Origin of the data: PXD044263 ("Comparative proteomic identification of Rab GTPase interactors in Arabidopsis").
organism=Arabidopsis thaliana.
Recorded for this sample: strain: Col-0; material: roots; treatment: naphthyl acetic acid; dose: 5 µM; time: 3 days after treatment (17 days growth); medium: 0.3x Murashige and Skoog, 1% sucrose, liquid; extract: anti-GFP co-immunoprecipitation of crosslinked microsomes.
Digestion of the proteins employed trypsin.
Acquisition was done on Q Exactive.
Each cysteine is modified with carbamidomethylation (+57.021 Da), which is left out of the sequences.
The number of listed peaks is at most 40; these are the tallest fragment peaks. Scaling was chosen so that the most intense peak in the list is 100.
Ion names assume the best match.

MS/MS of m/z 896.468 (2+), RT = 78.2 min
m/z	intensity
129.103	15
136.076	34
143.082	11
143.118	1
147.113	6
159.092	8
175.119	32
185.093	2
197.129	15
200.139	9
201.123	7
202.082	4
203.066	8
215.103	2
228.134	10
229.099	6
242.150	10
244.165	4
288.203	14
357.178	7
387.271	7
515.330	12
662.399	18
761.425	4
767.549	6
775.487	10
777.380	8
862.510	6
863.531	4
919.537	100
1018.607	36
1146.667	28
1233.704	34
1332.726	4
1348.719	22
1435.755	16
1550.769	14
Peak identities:
143.082: b2
175.119: y1
200.139: int(QV-CO)
201.123: int(SI)
203.066: int(DS)
215.103: int(VD)
228.134: int(QV)
242.150: b3
288.203: y2
357.178: b4
387.271: y3
515.330: y4
662.399: y5
775.487: y6
862.510: y7
919.537: y8
1018.607: y9
1146.667: y10
1233.704: y11
1348.719: y12
1435.755: y13
1550.769: y14
Proposed peptide: AAVDSN(deam)SQVGSIFQVLR (confidence 99%)
Theoretical neutral mass: 1790.9163 Da
Explained intensity: 77%
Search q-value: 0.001
Observed mass: 1790.921 Da
Stretches of unproven order: none